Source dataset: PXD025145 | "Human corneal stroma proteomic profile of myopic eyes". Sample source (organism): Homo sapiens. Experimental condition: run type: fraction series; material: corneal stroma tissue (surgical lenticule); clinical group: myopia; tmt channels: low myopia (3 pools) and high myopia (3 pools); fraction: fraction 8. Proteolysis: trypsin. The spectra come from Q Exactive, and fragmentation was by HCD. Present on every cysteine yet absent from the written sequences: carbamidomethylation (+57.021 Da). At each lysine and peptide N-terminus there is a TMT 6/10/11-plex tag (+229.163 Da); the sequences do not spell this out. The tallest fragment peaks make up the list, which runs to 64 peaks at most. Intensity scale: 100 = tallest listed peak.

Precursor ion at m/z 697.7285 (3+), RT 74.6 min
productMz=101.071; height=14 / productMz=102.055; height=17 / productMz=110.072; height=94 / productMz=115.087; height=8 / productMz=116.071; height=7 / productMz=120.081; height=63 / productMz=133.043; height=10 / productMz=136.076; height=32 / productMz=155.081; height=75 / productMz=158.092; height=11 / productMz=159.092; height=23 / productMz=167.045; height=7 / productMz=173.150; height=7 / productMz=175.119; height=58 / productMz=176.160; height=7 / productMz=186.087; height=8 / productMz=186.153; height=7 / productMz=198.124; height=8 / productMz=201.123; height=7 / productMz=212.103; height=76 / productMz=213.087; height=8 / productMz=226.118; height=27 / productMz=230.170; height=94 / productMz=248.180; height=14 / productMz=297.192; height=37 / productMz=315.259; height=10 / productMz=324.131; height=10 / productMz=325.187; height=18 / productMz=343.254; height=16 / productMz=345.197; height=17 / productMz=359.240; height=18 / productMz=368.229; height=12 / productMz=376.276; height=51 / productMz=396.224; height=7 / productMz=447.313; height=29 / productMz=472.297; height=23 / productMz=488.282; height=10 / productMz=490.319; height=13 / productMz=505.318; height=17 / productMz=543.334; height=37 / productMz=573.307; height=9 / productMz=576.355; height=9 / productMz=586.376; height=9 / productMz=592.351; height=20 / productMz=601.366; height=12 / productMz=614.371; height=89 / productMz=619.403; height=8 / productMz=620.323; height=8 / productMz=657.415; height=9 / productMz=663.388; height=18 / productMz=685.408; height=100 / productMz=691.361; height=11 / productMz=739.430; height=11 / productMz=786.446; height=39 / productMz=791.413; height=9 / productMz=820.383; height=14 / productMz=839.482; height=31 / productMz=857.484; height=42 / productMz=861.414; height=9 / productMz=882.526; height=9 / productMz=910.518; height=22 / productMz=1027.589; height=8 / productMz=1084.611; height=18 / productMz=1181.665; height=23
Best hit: LEAAAPGAPGGLAGQLEALR (very high, 99%)
Modified residues: only the fixed ones
Explained intensity: 55%
Bond coverage: 15 of 19
Neutral mass: 2090.164 Da
Labelled peaks: {"101.07": "imm(Q)", "102.06": "imm(E)", "158.09": "y1-NH3", "175.12": "y1", "212.10": "int(PGG)", "226.12": "int(APG)", "230.17": "cleaved tag", "315.26": "a1", "325.19": "int(PGGL)", "343.25": "b1", "359.24": "y3", "396.22": "int(PGGLA)", "472.30": "b2", "488.28": "y4", "543.33": "b3", "586.38": "a4", "601.37": "y5", "614.37": "b4", "657.42": "a5", "685.41": "b5", "786.45": "y7", "839.48": "b7", "857.48": "y8", "882.53": "a8", "910.52": "b8", "1027.59": "y10", "1084.61": "y11", "1181.67": "y12"}